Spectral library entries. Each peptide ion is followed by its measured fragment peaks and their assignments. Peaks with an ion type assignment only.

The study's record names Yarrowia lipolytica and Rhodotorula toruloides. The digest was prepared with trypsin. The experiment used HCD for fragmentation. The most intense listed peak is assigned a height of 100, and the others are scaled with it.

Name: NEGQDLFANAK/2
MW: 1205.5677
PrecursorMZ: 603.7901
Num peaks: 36
120.080 10 immonium F
129.102 10 y1-H2O
130.086 6 y1-NH3
147.112 12 y1
186.087 12 internal GQ
201.123 4 y2-NH3
216.097 75 a2
218.149 18 y2
226.082 37 b2-H2O
227.066 11 b2-NH3
229.118 4 internal DL
244.092 66 b2
284.087 12 b3-NH3
301.114 25 b3
315.166 13 y3-NH3
332.193 35 y3
333.155 7 internal FAN
376.189 7 internal DLF
386.203 11 y4-NH3
403.230 52 y4
404.190 4 internal FANA
412.146 14 b4-NH3
414.198 4 internal GQDL
444.732 5 y8-H2O++
447.223 3 internal DLFA
527.174 4 b5-NH3
533.271 8 y5-NH3
550.298 59 y5
663.382 31 y6
761.383 5 y7-NH3
778.408 54 y7
889.441 10 y8-NH3
906.466 15 y8
946.461 12 y9-NH3
963.487 100 y9
1092.526 4 y10
ID confidence: very high, 99%